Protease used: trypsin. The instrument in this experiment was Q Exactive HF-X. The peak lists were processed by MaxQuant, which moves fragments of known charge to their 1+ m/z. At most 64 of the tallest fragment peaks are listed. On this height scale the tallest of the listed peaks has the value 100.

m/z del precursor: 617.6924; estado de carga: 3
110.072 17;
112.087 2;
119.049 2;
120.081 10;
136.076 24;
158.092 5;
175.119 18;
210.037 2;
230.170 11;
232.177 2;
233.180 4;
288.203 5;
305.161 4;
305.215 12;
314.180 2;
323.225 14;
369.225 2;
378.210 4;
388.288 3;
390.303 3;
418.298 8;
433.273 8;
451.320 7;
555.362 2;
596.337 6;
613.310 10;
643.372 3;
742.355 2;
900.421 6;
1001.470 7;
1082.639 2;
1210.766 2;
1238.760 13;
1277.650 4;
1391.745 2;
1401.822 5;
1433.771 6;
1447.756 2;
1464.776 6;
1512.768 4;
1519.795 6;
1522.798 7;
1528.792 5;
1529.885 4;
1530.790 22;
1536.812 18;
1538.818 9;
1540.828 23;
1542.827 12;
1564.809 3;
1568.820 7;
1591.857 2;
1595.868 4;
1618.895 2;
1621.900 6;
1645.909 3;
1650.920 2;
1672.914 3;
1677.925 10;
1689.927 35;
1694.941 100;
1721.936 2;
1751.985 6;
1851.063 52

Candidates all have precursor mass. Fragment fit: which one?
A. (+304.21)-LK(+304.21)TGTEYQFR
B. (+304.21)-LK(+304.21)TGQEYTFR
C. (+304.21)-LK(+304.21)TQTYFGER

Candidate A. b and y ions that find a matching peak: 11 for A, 6 for B and 5 for C.

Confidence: 99%
Fragment matches:
- imm R-NH3, 112.087
- imm F, 120.081
- imm Y, 136.076
- y1-NH3, 158.092
- y1, 175.119
- y2-NH3, 305.161
- tag ion, 305.215
- a1, 390.303
- b1, 418.298
- b5²⁺, 555.362
- y4, 613.310
- y5, 742.355
- y7, 900.421
- y8, 1001.470
- a6, 1210.766
- b6, 1238.760
- b7, 1401.822
- y9, 1433.771
- b8, 1529.885
- p, 1851.063